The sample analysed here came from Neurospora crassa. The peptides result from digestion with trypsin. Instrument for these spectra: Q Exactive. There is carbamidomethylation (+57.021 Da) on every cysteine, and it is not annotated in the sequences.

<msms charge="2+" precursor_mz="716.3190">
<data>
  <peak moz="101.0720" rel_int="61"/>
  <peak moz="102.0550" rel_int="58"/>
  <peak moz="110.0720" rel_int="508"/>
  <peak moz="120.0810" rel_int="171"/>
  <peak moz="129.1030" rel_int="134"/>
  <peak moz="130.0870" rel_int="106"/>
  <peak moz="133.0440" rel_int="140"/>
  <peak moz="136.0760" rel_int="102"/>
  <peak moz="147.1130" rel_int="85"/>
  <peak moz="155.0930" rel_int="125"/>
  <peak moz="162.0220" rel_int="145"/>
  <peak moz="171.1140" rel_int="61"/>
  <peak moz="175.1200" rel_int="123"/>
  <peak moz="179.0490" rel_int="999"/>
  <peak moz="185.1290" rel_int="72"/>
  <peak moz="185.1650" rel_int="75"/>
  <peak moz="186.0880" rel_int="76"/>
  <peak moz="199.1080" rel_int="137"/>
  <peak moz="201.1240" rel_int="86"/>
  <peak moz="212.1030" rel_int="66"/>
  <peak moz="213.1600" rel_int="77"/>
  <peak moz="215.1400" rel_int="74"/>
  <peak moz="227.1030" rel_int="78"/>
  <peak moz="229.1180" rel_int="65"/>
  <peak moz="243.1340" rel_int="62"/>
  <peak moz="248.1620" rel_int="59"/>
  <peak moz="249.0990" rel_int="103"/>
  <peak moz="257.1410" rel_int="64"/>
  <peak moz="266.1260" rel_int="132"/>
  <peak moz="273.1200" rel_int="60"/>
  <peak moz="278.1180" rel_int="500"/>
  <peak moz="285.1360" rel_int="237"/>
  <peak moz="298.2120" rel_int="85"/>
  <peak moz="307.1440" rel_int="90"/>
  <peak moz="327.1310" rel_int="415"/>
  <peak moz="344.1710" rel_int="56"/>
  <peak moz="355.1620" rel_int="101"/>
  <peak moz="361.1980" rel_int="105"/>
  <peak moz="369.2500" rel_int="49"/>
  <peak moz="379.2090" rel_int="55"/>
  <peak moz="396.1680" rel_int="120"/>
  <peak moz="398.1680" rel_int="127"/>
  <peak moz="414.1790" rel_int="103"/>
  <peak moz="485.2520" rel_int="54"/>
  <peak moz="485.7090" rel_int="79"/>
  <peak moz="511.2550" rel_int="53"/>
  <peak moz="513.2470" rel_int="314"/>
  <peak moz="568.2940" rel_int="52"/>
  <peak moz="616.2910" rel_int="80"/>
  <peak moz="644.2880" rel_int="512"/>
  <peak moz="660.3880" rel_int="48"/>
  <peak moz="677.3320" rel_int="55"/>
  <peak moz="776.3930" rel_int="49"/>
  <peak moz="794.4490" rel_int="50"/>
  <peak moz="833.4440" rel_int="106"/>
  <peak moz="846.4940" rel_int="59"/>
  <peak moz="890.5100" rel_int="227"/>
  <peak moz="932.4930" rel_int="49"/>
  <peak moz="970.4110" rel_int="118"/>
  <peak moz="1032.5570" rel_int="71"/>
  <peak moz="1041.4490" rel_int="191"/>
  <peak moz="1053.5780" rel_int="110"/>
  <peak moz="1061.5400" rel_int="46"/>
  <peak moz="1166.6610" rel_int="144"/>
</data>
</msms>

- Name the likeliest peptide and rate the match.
  HFEVMPNDAIVC
Probability: 99%

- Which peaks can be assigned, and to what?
  102.06 → immonium E
110.07 → immonium H
120.08 → immonium F
133.04 → immonium C(cam)
179.05 → y1
185.13 → internal-AI
185.17 → internal-IV-28
201.12 → internal-EV-28
212.10 → internal-PN
213.16 → internal-IV
229.12 → internal-EV
257.14 → a2
278.12 → y2
285.14 → b2
327.13 → internal-PND
396.17 → b3-18
398.17 → internal-PNDA
414.18 → b3
485.25 → a4
485.71 → b8(2+)
511.26 → internal-PNDAI
513.25 → b4
616.29 → a5
644.29 → b5
970.41 → b8
1041.45 → b9

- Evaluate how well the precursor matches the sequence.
  We calculate m/z 716.3234, so the error is -6.1 ppm.